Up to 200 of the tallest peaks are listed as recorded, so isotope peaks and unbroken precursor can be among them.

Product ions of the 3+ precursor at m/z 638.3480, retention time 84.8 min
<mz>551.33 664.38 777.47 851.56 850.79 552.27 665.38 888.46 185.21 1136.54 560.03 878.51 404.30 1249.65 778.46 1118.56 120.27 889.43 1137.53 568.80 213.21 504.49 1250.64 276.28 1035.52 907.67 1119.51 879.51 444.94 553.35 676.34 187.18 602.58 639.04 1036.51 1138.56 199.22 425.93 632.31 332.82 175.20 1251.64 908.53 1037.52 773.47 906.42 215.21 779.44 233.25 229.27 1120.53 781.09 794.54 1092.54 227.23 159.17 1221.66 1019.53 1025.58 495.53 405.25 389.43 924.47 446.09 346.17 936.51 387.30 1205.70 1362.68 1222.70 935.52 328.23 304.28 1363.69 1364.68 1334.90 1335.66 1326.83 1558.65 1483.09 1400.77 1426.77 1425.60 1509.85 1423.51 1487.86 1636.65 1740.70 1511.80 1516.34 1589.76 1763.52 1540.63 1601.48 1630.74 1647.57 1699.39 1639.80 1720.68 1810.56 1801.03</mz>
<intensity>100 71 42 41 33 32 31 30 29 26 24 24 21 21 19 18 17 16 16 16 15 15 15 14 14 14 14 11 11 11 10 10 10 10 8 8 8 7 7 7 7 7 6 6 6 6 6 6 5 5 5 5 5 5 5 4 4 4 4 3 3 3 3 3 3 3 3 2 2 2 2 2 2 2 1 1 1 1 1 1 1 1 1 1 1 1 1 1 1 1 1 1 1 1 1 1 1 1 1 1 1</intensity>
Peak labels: 175.20 is y1 +R, 404.30 is y3 +QT, 551.33 is y4 +F, 664.38 is y5 +I, 332.82 is y5(2+), 777.47 is y6 +L, 389.43 is y6(2+), 878.51 is y7 +T, 1025.58 is y8 +F, 850.79 is y13(2+), 907.67 is y14(2+) +L, 213.21 is b2 +VL, 773.47 is b6, 888.46 is b7 +D, 444.94 is b7(2+), 1035.52 is b8 +F, 1136.54 is b9 +T, 568.80 is b9(2+), 1249.65 is b10 +L, 1362.68 is b11 +I, 1509.85 is b12 +F, 504.49 is y8-H2O(2+), 1118.56 is b9-H2O, 560.03 is b9-H2O(2+), 185.21 is a2, 276.28 is y2 or y4(2+), 632.31 is precursor-H2O(3+), 120.27 is F immonium, 405.25 is y3 M+1, 552.27 is y4 M+1, 665.38 is y5 M+1, 778.46 is y6 M+1, 879.51 is y7 M+1, 889.43 is b7 M+1, 1036.51 is b8 M+1, 1119.51 is b9-H2O M+1, 1137.53 is b9 M+1, 1250.64 is b10 M+1, 1363.69 is b11 M+1
Assignment: VLFREQDFTLIFQTR (prob. 99%)
Theoretical neutral mass: 1912.0207 Da
Mass error: +0.8 ppm
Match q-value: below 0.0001
Organism: Mus musculus
Measured neutral mass: 1912.022 Da
Order taken from the database: F3-Q6, Q13-T14

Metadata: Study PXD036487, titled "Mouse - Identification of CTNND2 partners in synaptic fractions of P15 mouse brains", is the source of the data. Sample organism: Mus musculus. The sample: strain: Swiss; material: brain synaptic membrane fraction; time: postnatal day 15. Peptides were produced with trypsin as the protease. Spectra were recorded on Orbitrap Fusion using HCD fragmentation. Fragment masses are of low resolution, good to about 0.5 m/z.